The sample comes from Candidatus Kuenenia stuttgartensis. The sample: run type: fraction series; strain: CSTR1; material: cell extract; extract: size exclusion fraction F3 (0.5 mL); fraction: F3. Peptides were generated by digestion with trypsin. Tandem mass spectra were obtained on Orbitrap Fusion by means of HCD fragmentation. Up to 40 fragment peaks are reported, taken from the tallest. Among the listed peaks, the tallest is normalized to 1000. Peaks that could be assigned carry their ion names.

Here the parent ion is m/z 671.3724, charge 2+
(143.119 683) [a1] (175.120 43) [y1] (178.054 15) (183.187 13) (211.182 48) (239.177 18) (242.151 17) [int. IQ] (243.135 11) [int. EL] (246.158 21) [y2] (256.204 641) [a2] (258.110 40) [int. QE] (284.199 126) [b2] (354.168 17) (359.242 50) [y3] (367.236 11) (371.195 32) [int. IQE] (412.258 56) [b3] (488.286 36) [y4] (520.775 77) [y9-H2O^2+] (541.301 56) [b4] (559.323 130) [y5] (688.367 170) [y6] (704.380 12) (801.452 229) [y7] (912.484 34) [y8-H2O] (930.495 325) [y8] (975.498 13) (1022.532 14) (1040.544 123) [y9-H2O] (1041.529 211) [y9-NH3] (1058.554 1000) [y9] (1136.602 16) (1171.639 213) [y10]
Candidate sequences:
1. [+57.0215]-IIQELEAELAR	0.70
Measured neutral mass: 1340.730 Da